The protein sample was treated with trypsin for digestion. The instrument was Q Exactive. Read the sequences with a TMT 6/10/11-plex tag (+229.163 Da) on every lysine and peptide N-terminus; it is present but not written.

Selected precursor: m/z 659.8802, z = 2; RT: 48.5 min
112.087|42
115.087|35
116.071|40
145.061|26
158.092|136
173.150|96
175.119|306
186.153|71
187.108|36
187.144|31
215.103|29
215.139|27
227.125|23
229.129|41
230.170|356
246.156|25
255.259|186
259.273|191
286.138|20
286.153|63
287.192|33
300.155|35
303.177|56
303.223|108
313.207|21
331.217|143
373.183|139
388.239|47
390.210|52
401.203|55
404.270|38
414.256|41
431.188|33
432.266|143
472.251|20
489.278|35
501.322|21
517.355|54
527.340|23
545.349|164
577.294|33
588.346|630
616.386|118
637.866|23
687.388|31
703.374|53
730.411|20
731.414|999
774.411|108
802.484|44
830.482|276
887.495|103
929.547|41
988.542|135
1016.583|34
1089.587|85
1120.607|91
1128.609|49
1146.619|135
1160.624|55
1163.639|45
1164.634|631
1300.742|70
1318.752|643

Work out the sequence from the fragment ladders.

With m/z 659.8802 and charge 2+, the precursor has a neutral mass of 1317.746 Da.

y ladder (C-terminus first), start = water + proton (19.018):
y1 175.119: +156.101 = R
y2 246.156: +71.037 = A
y3 303.177: +57.021 = G
y4 390.210: +87.033 = S
y5 489.278: +99.068 = V
y6 588.346: +99.068 = V
y7 703.374: +115.028 = D
y8 774.411: +71.037 = A
y9 887.495: +113.084 = L/I
y10 988.542: +101.047 = T
The whole peptide (MH+) lies 330.21 above the last y ion, matching T with the terminal +229.16

Stepping through the b ions from the N-terminus, beginning from a proton (1.007):
b1 331.217: +330.210 = T with the terminal +229.16
b2 432.266: +101.049 = T
b3 545.349: +113.083 = L/I
b4 616.386: +71.037 = A
b5 731.414: +115.028 = D
b6 830.482: +99.068 = V
b7 929.547: +99.065 = V
b8 1016.583: +87.036 = S
Remainder from the last b ion to MH+ minus water: 284.16 = a gap (could be Q + R, in either order)

Result: TTLADVVSGAR, 1317.746 Da (calculated). The steps do not tell L from I, so the letters chosen there are not shown by the ladders.

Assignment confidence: 99%
Labelled peaks:
- immonium R-NH3, 112.087
- int SG, 145.061
- y1-NH3, 158.092
- y1, 175.119
- int VS, 187.108
- int TL-CO, 187.144
- int DV, 215.103
- int TL, 215.139
- y2-NH3, 229.129
- intact tag, 230.170
- y2, 246.156
- int ADV, 286.138
- y3-NH3, 286.153
- int LAD, 300.155
- y3, 303.177
- a1, 303.223
- b1, 331.217
- y4-NH3, 373.183
- y4, 390.210
- int TLAD, 401.203
- a2, 404.270
- b2-H2O, 414.256
- b2, 432.266
- y5-NH3, 472.251
- y5, 489.278
- a3, 517.355
- b3-H2O, 527.340
- b3, 545.349
- y6, 588.346
- b4, 616.386
- y7, 703.374
- b5, 731.414
- y8, 774.411
- a6, 802.484
- b6, 830.482
- y9, 887.495
- b7, 929.547
- y10, 988.542
- b8, 1016.583
- precursor, 1318.752